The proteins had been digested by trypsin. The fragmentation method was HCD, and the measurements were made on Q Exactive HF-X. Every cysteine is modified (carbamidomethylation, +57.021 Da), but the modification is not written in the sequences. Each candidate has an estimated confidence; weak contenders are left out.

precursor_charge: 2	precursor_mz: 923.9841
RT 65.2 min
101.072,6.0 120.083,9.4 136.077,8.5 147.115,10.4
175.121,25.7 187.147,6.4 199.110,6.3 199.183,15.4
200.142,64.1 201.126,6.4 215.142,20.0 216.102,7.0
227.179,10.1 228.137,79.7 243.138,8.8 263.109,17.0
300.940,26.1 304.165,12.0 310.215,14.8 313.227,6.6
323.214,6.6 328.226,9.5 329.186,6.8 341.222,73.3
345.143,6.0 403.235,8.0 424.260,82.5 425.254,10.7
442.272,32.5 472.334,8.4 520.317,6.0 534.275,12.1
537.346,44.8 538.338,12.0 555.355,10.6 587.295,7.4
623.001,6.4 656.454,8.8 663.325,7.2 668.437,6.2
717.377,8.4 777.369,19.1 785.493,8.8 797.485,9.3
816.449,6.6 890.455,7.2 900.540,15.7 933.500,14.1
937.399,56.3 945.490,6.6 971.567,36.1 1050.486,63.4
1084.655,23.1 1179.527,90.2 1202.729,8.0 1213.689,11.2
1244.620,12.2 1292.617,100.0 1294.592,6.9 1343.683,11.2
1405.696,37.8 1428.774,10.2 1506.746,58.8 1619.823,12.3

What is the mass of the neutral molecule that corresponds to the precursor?
Using (m/z − 1.00728) × 2, the mass is 1845.954 Da.

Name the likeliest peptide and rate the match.
NLLTILEICNEMVER
Confidence: near certain, 99%

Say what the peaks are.
- 175.12: y(1)
- 304.17: y(2)
- 403.24: y(3)
- 534.28: y(4)
- 663.33: y(5)
- 777.37: y(6)
- 937.40: y(7)
- 1050.49: y(8)
- 1179.53: y(9)
- 1292.62: y(10)
- 1405.70: y(11)
- 1506.75: y(12)
- 1619.82: y(13)
- 228.14: b(2)
- 341.22: b(3)
- 442.27: b(4)
- 555.36: b(5)
- 668.44: b(6)
- 797.49: b(7)
- 323.21: b(3)-H2O
- 424.26: b(4)-H2O
- 537.35: b(5)-H2O
- 200.14: a(2)
- 313.23: a(3)
- 187.15: LT-CO internal
- 199.18: LL-CO internal
- 215.14: LT internal
- 227.18: LL internal
- 243.14: LE internal
- 310.22: LLT-H2O internal
- 328.23: LLT internal
Probably co-isolated: VRDFAQVEGNGAVSQEIADEALALLR, charge 3, m/z 924.49; its peaks: y(6) 656.45, b(6) 717.38, y(7) 785.49, b(7) 816.45, b(8) 945.49, y(9) 971.57, y(10) 1084.66, y(11) 1213.69, b(12) 1244.62, b(13) 1343.68